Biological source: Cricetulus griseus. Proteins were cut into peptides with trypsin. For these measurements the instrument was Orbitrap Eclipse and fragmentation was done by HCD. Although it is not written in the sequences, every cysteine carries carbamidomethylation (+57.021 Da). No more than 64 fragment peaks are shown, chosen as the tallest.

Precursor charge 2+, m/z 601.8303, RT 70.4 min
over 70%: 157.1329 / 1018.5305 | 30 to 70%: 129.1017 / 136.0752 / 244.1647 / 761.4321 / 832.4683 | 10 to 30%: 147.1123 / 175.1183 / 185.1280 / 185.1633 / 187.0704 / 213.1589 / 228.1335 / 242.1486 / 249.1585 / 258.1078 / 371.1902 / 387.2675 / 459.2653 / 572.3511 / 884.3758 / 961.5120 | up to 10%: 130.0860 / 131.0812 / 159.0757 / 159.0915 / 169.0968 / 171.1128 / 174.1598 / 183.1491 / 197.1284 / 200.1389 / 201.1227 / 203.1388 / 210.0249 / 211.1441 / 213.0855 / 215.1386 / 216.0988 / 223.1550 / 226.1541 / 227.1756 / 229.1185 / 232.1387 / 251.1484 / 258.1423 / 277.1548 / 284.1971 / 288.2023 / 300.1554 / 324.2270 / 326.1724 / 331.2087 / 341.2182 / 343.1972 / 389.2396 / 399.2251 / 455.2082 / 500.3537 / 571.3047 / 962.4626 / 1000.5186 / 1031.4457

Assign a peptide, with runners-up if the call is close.
* ALGEACTIVLR (prob. 99%)

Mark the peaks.
- 157.13: a2
- 159.08: internal GE-CO
- 171.11: internal LG
- 175.12: y1
- 185.13: b2
- 185.16: internal IV-CO
- 187.07: internal GE
- 197.13: internal TI-H2O
- 213.16: internal IV
- 215.14: internal TI
- 242.15: b3
- 258.11: internal GEA
- 288.20: y2
- 300.16: internal LGE
- 343.20: a4
- 371.19: b4
- 387.27: y3
- 500.35: y4
- 761.43: y6
- 832.47: y7
- 961.51: y8
- 1000.52: y9-H2O
- 1018.53: y9

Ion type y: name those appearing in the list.
y1, y2, y3, y4, y6, y7, y8 and y9.

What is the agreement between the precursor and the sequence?
Error -2.4 ppm vs. calculated m/z 601.8317.